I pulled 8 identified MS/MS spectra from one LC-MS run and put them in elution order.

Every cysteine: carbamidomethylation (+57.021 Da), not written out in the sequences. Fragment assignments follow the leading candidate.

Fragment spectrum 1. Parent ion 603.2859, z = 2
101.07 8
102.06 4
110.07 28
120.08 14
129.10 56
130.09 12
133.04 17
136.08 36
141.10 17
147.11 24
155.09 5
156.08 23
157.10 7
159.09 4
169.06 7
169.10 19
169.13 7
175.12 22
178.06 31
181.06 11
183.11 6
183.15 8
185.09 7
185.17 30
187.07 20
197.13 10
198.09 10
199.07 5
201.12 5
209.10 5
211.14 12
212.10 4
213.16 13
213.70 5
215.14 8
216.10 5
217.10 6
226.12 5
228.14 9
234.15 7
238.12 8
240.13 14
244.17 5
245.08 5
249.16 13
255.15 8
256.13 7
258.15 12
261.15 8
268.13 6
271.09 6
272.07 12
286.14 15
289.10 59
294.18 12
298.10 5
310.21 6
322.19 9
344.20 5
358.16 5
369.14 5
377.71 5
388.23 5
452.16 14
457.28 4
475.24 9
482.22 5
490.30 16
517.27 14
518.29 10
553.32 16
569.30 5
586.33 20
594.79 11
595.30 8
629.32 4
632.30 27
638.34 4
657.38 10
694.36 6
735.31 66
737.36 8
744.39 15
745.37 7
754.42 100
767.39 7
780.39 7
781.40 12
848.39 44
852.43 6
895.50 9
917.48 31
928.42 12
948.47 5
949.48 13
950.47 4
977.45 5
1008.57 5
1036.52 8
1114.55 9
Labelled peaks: 101.07 [Imm-Q], 133.04 [a1+], 136.08 [Imm-Y], 175.12 [y1+], 271.09 [b2-H2O+], 272.07 [b2-NH3+], 289.10 [b2+], 377.71 [y7++], 452.16 [b3+], 569.30 [y5-NH3+], 586.33 [y5+], 657.38 [y6+], 754.42 [y7+], 917.48 [y8+]
Candidate peptides:
1. CQYPAPNSLR, fairly confident

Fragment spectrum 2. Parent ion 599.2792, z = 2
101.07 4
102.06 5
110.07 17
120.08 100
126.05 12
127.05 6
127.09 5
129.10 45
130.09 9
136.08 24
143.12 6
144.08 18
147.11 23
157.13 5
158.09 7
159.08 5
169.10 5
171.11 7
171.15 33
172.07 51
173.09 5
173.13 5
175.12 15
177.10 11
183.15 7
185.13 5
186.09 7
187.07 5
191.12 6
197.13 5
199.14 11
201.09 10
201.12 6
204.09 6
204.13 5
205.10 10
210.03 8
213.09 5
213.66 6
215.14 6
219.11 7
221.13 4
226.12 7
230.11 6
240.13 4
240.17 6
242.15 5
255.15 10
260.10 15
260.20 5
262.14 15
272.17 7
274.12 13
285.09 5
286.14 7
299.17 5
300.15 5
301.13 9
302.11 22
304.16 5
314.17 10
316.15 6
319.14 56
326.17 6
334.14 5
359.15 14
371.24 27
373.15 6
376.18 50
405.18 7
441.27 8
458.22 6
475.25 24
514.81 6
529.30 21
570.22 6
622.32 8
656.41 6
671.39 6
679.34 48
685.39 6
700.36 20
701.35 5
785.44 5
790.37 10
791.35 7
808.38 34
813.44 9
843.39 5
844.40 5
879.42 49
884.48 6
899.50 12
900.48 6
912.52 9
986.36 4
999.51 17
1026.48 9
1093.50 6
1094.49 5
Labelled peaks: 102.06 [Imm-E], 120.08 [Imm-F], 129.10 [y1-H2O+], 130.09 [y1-NH3+], 144.08 [a2+], 147.11 [y1+], 159.08 [int. EG-CO], 172.07 [b2+], 173.09 [int. AE-CO], 177.10 [int. GF-CO], 187.07 [int. EG], 191.12 [int. FA-CO], 201.09 [int. AE], 205.10 [int. GF], 219.11 [int. FA], 262.14 [y2+], 301.13 [b3-H2O+], 302.11 [b3-NH3+], 304.16 [int. GFV], 319.14 [b3+], 334.14 [int. EGF], 359.15 [y3-NH3+], 373.15 [b4-NH3+], 376.18 [y3+], 405.18 [int. GFAE], 458.22 [y4-NH3+], 475.25 [y4+], 622.32 [y5+], 679.34 [y6+], 790.37 [y7-H2O+], 791.35 [y7-NH3+], 808.38 [y7+], 879.42 [y8+], 1026.48 [y9+]
Candidate peptides:
1. NGFAEGFVNDK, confident

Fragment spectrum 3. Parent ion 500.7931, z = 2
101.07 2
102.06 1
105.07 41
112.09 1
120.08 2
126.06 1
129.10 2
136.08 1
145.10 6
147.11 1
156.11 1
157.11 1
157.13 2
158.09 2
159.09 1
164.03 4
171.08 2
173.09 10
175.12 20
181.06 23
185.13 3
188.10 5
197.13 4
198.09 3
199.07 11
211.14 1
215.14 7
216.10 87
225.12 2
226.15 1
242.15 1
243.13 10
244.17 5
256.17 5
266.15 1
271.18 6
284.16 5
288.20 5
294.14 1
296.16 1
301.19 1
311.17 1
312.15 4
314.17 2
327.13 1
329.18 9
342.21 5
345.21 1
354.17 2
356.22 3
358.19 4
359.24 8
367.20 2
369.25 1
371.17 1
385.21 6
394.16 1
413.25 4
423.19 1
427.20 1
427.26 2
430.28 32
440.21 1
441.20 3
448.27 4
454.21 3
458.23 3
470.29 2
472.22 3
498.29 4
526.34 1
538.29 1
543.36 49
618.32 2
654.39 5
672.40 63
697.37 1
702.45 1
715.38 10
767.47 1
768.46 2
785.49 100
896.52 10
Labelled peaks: 101.07 [Imm-Q], 102.06 [Imm-E], 112.09 [Imm-R-NH3], 157.11 [y1-H2O+], 157.13 [int. IA-CO], 158.09 [y1-NH3+], 175.12 [y1+], 185.13 [int. IA], 188.10 [a2+], 198.09 [b2-H2O+], 199.07 [b2-NH3+], 215.14 [int. LE-CO], 216.10 [b2+], 225.12 [int. LE-H2O], 242.15 [int. QL], 243.13 [int. LE], 256.17 [int. IAA], 271.18 [y2-NH3+], 288.20 [y2+], 296.16 [int. EIA-H2O], 301.19 [a3+], 311.17 [b3-H2O+], 312.15 [b3-NH3+], 314.17 [int. EIA], 329.18 [b3+], 342.21 [y3-NH3+], 356.22 [int. LEI], 359.24 [y3+], 369.25 [int. IAAI], 385.21 [int. EIAA], 413.25 [y4-NH3+], 427.26 [int. LEIA], 430.28 [y4+], 440.21 [b4-H2O+], 441.20 [b4-NH3+], 448.27 [y8-H2O++], 458.23 [b4+], 526.34 [y5-NH3+], 543.36 [y5+], 654.39 [y6-H2O+], 672.40 [y6+], 767.47 [y7-H2O+], 768.46 [y7-NH3+], 785.49 [y7+], 896.52 [y8-NH3+]
Candidate peptides:
1. SQLEIAAIR, confident

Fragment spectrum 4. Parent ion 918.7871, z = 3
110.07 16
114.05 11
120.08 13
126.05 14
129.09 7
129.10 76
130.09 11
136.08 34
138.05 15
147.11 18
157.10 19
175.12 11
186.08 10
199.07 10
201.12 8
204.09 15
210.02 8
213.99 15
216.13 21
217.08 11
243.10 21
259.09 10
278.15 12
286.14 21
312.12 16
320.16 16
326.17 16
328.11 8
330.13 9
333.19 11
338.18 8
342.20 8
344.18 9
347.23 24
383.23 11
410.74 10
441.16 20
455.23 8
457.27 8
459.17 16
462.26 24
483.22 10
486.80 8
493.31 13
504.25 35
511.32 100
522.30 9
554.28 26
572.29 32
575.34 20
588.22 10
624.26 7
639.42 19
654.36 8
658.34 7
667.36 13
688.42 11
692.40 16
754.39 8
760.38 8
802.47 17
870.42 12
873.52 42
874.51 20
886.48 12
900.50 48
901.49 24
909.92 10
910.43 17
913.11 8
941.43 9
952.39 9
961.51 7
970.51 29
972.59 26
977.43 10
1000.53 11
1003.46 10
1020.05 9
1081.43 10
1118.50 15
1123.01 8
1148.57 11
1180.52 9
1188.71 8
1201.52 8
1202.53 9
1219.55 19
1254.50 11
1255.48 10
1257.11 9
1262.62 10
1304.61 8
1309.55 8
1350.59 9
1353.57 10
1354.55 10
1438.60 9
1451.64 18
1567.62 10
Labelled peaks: 110.07 [Imm-H], 114.05 [b1+], 129.10 [y1-H2O+], 130.09 [y1-NH3+], 136.08 [Imm-Y], 147.11 [y1+], 243.10 [b2+], 312.12 [b3-H2O+], 330.13 [b3+], 441.16 [b4-H2O+], 459.17 [b4+], 511.32 [y5+], 588.22 [b5+], 639.42 [y6+], 802.47 [y7+], 873.52 [y8+], 913.11 [precursor-NH3+++], 941.43 [b16++], 952.39 [b8+], 961.51 [y17-H2O++], 970.51 [y17++], 1020.05 [y18++], 1081.43 [b9+], 1180.52 [b10+], 1304.61 [b23++], 1309.55 [b11+]
Candidate peptides:
1. (ac)-AESEEQVHEVEDESKIAYKPPAVK, confident

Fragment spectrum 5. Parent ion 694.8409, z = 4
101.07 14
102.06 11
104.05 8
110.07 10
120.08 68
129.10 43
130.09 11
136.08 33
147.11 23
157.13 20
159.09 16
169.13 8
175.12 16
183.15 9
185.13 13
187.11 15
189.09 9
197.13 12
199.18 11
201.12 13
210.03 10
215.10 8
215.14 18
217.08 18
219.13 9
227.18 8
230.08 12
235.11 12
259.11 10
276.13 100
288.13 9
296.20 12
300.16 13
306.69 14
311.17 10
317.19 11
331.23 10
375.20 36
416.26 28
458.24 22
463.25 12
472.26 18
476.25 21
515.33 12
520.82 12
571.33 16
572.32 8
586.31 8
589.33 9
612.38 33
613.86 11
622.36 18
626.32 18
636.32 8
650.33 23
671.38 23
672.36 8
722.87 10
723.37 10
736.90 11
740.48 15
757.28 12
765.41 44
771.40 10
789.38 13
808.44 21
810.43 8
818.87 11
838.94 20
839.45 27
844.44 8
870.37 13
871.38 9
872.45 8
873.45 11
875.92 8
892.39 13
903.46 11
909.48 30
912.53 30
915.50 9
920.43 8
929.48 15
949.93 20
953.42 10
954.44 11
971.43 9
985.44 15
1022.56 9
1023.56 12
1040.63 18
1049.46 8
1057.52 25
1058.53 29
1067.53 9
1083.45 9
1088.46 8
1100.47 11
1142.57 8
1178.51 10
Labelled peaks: 102.06 [Imm-E], 104.05 [Imm-M], 110.07 [Imm-H], 120.08 [Imm-F], 175.12 [y1+], 230.08 [b2+], 296.20 [int. PVV], 306.69 [y6++], 317.19 [y3+], 416.26 [y4+], 515.33 [y5+], 520.82 [y10++], 612.38 [y6+], 613.86 [y12++], 636.32 [y18+++], 671.38 [y13++], 736.90 [y14++], 740.48 [y7+], 757.28 [b6+], 765.41 [y15++], 838.94 [y16++], 839.45 [y16++ 13C], 870.37 [b7+], 903.46 [y17++], 912.53 [y9+], 953.42 [b8-H2O+], 971.43 [b8+], 1040.63 [y10+], 1083.45 [b9-NH3+], 1100.47 [b9+]
Candidate peptides:
1. NDFNHELTEFGMDSVKGDKPVVAAR, confident
Another precursor seems to contribute: SEVRPTTTGQLTWYQALK, 3+, precursor 693.70. Ions: 147.11 [y1+], 217.08 [b2+], 331.23 [y3+], 622.36 [y5+], 771.40 [b7+], 808.44 [y6+], 872.45 [b8+], 909.48 [y7+], 1022.56 [y8+], 1057.52 [b10+]

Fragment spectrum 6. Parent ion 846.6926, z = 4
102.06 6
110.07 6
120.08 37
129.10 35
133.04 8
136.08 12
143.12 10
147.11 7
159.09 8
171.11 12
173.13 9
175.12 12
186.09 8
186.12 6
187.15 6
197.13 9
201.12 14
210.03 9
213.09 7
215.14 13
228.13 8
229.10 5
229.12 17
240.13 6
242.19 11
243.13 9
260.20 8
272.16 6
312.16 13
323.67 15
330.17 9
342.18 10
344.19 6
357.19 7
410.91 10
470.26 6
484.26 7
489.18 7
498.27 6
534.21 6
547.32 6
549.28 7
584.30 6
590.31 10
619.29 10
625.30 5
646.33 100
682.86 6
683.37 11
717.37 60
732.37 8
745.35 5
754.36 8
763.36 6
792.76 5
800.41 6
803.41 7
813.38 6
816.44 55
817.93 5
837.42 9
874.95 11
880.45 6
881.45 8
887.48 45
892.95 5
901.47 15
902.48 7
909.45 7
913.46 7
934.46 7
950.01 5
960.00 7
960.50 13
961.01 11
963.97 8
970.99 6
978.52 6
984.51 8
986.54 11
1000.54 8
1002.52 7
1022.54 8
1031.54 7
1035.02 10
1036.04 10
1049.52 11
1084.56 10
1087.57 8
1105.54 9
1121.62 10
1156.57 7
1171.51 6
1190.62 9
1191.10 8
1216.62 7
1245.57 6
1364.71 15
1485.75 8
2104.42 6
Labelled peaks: 102.06 [Imm-E], 120.08 [Imm-F], 133.04 [Imm-C(cam)], 143.12 [int. VA-CO], 171.11 [int. VA], 173.13 [int. TV-CO], 175.12 [y1+], 186.09 [int. AN], 187.15 [int. TI-CO], 197.13 [int. TI-H2O], 201.12 [int. TV], 215.14 [int. TI], 229.12 [int. VE], 242.19 [b2+], 272.16 [int. TVA], 312.16 [int. VET-H2O], 323.67 [y5++], 330.17 [int. VET], 342.18 [int. PPF], 549.28 [y4+], 584.30 [int. PTTVAN], 625.30 [int. PPFPAD], 646.33 [y5+], 717.37 [y6+], 816.44 [y7+], 887.48 [y8+], 892.95 [b17++], 901.47 [y17++], 950.01 [y18++], 986.54 [y9+], 1035.02 [b20++], 1049.52 [y20-H2O++], 1084.56 [b21++], 1087.57 [y10+], 1121.62 [b11+], 1190.62 [b23-H2O++], 1191.10 [b23-NH3++], 1216.62 [y11+], 1485.75 [b14+]
Candidate peptides:
1. LKPPFPADVGVFGCPTTVANVETVAVAPTICR, fairly confident

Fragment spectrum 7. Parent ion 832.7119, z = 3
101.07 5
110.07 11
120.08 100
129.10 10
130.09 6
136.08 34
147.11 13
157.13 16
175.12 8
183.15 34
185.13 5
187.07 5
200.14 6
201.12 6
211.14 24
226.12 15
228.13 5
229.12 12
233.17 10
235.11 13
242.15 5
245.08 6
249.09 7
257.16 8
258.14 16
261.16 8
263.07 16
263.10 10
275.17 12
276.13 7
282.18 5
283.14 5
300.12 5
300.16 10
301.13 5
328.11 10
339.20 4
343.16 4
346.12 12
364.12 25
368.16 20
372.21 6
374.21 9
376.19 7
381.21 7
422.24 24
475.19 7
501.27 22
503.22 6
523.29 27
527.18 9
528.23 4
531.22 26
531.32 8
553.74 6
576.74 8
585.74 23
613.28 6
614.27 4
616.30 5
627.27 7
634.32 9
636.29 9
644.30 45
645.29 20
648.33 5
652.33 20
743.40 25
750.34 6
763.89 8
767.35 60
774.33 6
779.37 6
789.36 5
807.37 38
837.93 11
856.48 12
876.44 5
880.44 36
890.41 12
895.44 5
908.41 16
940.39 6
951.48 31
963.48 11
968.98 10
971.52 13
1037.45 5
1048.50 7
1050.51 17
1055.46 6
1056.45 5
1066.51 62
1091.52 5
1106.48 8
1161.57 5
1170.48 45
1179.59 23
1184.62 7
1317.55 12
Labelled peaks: 101.07 [Imm-Q], 110.07 [Imm-H], 120.08 [Imm-F], 129.10 [y1-H2O+], 130.09 [y1-NH3+], 136.08 [Imm-Y], 147.11 [y1+], 157.13 [int. AI-CO], 185.13 [int. AI], 187.07 [int. DA], 201.12 [int. LD-CO], 229.12 [int. LD], 233.17 [int. FL-CO], 235.11 [int. DF-CO], 245.08 [int. DE], 249.09 [int. TM(ox)], 257.16 [y2-H2O+], 258.14 [y2-NH3+], 261.16 [int. FL], 263.07 [int. M(ox)D], 263.10 [int. DF], 275.17 [y2+], 276.13 [int. FQ], 300.16 [int. LDA], 301.13 [int. HY], 328.11 [int. DET-H2O], 346.12 [int. DET], 364.12 [int. TM(ox)D], 368.16 [b3+], 376.19 [int. DFL], 422.24 [y3+], 503.22 [a4+], 523.29 [y4+], 527.18 [int. YTM(ox)D], 528.23 [b8++], 531.22 [b4+], 576.74 [b9-H2O++], 585.74 [b9++], 634.32 [y5-H2O+], 644.30 [b5+], 652.33 [y5+], 767.35 [y6+], 779.37 [a6+], 789.36 [b6-H2O+], 807.37 [b6+], 880.44 [y7+], 890.41 [b7-H2O+], 908.41 [b7+], 951.48 [y8+], 1037.45 [b8-H2O+], 1048.50 [y9-H2O+], 1055.46 [b8+], 1066.51 [y9+], 1106.48 [b9-CH4SO+], 1161.57 [y10-H2O+], 1170.48 [b9+], 1179.59 [y10+], 1317.55 [b10+]
Candidate peptides:
1. TEHYLYTM(ox)DFLDAIDETFQK, confident

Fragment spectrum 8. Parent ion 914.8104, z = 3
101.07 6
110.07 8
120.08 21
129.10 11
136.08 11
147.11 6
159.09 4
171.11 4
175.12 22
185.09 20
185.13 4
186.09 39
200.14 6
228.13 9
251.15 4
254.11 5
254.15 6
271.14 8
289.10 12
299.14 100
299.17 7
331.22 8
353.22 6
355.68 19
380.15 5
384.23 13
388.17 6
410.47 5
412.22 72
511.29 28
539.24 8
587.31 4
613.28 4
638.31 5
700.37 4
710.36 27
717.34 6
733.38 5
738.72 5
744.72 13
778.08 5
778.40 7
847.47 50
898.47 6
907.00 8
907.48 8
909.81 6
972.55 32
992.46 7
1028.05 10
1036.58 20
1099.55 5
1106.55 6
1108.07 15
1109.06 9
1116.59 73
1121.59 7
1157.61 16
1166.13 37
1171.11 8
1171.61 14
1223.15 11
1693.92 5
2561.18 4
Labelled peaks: 101.07 [Imm-Q], 110.07 [Imm-H], 120.08 [Imm-F], 136.08 [Imm-Y], 175.12 [y1+], 185.09 [b2+], 186.09 [int. AN], 200.14 [int. NL-CO], 228.13 [int. NL], 251.15 [int. IH], 271.14 [a3+], 289.10 [int. CQ], 299.14 [b3+], 299.17 [int. ANL], 331.22 [y2+], 355.68 [y5++], 384.23 [a4+], 388.17 [int. VCQ], 412.22 [b4+], 511.29 [b5+], 539.24 [int. CQIH], 710.36 [y5+], 847.47 [y14++], 907.00 [y15-H2O++], 907.48 [y15-NH3++], 972.55 [y16++], 1028.05 [y17-NH3++], 1036.58 [y17++], 1108.07 [y18-NH3++], 1116.59 [y18++], 1157.61 [y19-NH3++], 1166.13 [y19++], 1693.92 [y14+]
Candidate peptides:
1. (ac)-AANLVCQIHPVVLFTIVDSYERR, fairly confident

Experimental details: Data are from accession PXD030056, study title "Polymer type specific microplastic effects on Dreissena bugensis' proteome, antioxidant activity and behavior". Species sampled: Dreissena rostriformis bugensis. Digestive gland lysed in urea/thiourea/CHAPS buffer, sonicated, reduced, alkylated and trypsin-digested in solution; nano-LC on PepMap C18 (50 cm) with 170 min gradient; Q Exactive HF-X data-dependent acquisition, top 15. Experimental condition: material: digestive gland. Proteins were proteolysed with trypsin. Acquisition was done on Q Exactive HF-X.